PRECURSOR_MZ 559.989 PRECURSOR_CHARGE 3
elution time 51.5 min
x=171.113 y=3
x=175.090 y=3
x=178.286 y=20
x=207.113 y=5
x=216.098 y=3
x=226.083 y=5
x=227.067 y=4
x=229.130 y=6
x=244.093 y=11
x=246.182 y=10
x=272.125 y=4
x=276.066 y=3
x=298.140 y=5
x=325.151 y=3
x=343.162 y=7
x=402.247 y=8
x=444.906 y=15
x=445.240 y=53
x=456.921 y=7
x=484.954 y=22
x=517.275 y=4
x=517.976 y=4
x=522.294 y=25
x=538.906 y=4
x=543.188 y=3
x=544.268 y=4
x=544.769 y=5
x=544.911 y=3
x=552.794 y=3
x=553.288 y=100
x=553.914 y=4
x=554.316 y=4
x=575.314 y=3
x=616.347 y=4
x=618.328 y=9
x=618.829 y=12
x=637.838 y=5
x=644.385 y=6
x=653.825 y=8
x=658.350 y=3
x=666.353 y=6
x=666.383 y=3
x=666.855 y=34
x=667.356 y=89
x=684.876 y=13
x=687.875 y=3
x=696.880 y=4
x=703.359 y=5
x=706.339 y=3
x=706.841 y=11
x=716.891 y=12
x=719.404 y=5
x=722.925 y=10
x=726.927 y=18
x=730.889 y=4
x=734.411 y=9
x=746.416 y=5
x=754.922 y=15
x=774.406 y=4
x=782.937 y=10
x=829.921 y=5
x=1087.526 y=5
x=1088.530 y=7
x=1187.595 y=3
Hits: {"IPVHMIETINKLNR": "probable, 90%"}
Explained intensity: 12%
Backbone bonds with an ion: 6 of 13
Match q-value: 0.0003
Taxon: Escherichia coli
Precursor neutral mass: 1676.945 Da
Ions assigned: 402.247 = y3 +LNR; 644.385 = y5 +NK; 616.347 = y10 2+; 684.876 = y11 2+ +H; 456.921 = y11 3+; 734.411 = y12 2+ +V; 782.937 = y13 2+ +P; 522.294 = y13 3+; 554.316 = p-NH3 3+

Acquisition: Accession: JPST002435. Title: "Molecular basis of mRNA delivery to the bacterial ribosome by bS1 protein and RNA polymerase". Organism(s): Escherichia coli. Sample conditions: fraction: peptide SEC fraction 10. The digestion used trypsin. MS/MS on Orbitrap Fusion Lumos, fragmentation by HCD.